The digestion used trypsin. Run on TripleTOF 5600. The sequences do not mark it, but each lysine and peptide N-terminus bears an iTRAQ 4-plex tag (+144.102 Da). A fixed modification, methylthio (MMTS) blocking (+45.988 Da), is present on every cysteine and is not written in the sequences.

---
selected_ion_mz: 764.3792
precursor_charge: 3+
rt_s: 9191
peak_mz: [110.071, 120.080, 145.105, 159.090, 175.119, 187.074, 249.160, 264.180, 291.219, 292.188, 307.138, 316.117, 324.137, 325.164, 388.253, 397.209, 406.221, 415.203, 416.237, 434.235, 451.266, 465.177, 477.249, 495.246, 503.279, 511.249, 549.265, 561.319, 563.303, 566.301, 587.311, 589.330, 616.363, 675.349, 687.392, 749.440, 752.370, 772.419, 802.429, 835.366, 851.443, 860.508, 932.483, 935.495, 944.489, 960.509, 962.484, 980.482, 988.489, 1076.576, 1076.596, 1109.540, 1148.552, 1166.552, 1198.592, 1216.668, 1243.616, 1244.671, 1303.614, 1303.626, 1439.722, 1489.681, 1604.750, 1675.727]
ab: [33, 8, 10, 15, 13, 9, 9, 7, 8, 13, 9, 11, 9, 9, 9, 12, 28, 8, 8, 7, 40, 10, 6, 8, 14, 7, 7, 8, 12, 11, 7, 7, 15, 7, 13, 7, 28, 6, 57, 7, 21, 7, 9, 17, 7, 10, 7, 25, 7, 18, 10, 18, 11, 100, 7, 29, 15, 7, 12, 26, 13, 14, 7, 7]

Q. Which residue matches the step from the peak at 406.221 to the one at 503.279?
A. The spacing of 97.058 matches proline (P), whose residue mass is 97.053.

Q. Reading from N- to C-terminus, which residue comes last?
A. Arginine, symbol R.

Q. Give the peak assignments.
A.
y1 175.119
y3 451.266
y4 566.301
y5 752.370
y6 851.443
y7 980.482
y8 1109.540
y9 1166.552
y10 1303.614
y11 1489.681
y13 1675.727
b2 406.221
b3 503.279
b4 616.363
b5 687.392
b6 802.429
b7 988.489
y3-NH3 434.235
y4-NH3 549.265
y7-H2O 962.484
y9-H2O 1148.552
a1 264.180
a7 960.509
int PLAD 397.209
int WDY 465.177
immonium H 110.071
immonium F 120.080
immonium W 159.090

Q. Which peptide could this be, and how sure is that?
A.
- FNPLADWHGEEVWDYIR, confident

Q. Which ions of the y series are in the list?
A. y1, y3, y4, y5, y6, y7, y8, y9, y10, y11 and y13.